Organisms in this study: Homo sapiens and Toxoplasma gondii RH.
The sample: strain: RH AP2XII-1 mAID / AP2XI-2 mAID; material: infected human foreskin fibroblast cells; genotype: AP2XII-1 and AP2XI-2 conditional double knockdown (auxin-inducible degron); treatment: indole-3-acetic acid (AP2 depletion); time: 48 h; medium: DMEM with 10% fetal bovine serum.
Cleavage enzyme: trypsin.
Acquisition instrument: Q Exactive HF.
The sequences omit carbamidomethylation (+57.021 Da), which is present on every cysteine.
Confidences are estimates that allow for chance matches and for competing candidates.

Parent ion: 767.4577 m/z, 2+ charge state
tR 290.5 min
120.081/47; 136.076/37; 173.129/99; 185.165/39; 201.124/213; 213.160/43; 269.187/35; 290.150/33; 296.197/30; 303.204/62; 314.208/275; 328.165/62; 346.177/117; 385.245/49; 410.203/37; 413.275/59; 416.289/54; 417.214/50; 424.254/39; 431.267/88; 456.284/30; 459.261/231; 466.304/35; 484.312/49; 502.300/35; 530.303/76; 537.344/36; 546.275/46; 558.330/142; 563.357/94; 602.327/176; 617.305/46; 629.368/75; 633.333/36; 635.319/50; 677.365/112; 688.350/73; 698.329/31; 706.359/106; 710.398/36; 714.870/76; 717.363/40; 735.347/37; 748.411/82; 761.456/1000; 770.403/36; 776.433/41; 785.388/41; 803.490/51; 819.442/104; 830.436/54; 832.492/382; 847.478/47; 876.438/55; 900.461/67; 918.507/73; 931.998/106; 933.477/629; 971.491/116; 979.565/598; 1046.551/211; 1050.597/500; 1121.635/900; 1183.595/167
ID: SLLVAAFAPTFIVGK [0.99]
Mods: none
Theoretical neutral mass: 1532.8967 Da
Mass error: +2.7 ppm
Bond coverage: 10 of 14
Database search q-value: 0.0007
Protein's organism: Toxoplasma gondii
Observed mass: 1532.901 Da
Order taken from the database: S1-L2, P9-T10, V13-K15
Labelled peaks: 120.08 is imm F, 173.13 is a2, 185.17 is int(LV-28), 201.12 is b2, 213.16 is int(LV), 290.15 is int(AAF), 296.20 is b3-18, 303.20 is y3, 314.21 is b3, 328.17 is int(PTF-18), 346.18 is int(PTF), 413.28 is b4, 416.29 is y4, 417.21 is int(FAPT), 459.26 is int(PTFI), 466.30 is b5-18, 484.31 is b5, 537.34 is b6-18, 558.33 is int(PTFIV), 563.36 is y5, 761.46 is y7, 832.49 is y8, 979.57 is y9, 1050.60 is y10, 1121.64 is y11